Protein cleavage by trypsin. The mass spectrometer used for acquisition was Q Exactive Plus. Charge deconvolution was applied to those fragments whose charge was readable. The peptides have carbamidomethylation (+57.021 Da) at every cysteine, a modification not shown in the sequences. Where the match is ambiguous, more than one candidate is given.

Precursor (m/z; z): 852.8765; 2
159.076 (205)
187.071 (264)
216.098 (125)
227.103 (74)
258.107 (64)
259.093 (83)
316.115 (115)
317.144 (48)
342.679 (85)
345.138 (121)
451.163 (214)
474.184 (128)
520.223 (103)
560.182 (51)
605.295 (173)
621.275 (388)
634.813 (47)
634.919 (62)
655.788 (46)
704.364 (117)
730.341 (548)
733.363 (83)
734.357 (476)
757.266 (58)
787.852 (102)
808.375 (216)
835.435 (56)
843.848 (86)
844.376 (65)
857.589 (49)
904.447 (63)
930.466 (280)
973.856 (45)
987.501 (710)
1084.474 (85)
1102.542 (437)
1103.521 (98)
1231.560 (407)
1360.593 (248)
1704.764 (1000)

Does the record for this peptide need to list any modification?
Yes. Mods: deamidation on Q15.

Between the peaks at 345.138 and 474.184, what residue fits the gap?
The difference is 129.046, which corresponds to glutamate (E), residue mass 129.043.

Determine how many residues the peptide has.
16 amino acid residues.

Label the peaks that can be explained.
| m/z | ion |
|---|---|
| 159.076 | b2 |
| 187.071 | int. GE |
| 216.098 | b3 |
| 258.107 | int. AGE |
| 259.093 | int. EE |
| 316.115 | int. GEE |
| 317.144 | a4 |
| 345.138 | b4 |
| 474.184 | b5 |
| 520.223 | y4 |
| 621.275 | y5 |
| 734.357 | y6 |
| 757.266 | b8-H2O |
| 844.376 | prec-NH3²⁺ |
| 930.466 | y8 |
| 987.501 | y9 |
| 1084.474 | b11 |
| 1102.542 | y10 |
| 1231.560 | y11 |
| 1360.593 | y12 |

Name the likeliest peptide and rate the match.
  SAGEEEDGPVLTDEQ[Deamidated]K [fairly confident]

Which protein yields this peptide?
ADP-ribosylation factor-like protein 6-interacting protein 4 (ARL6IP4, Q66PJ3), residues 148 to 163.

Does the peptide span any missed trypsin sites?
Count: 0.

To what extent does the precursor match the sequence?
The calculated m/z is 852.8760, so the error is +0.6 ppm.